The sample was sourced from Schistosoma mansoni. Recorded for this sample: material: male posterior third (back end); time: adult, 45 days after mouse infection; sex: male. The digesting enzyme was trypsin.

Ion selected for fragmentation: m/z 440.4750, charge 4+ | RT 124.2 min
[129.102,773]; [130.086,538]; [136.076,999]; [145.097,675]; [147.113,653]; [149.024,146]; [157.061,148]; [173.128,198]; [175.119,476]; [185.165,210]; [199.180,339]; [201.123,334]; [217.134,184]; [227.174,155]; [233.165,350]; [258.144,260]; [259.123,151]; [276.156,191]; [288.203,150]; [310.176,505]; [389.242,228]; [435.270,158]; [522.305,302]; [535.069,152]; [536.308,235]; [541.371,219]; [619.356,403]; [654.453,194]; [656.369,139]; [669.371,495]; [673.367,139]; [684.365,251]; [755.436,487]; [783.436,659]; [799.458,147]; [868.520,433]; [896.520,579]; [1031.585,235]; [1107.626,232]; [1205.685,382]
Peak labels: {"147.113": "y1+", "276.156": "y2+", "389.242": "y3+", "536.308": "y4+", "673.367": "y5+", "1107.626": "y9+", "129.102": "y1-H2O+", "130.086": "y1-NH3+", "258.144": "y2-H2O+", "684.365": "y11-NH3++", "145.097": "a2+", "435.270": "int. HALL", "136.076": "imm Y"}
Plausible peptides:
* TASDNYHALLHFLEK (prob. 0.90)
Modified residues: none | Elemental formula: C80H119N21O24 | Monoisotopic mass: 1757.8737 Da | Bond coverage: 6 of 14 | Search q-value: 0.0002 | Protein match: Carboxypeptidase (A0A3Q0KRT3) | Species: Schistosoma mansoni | Neutral mass: 1757.871 Da | Residues the ladder does not order: T1-Y6, H7-L10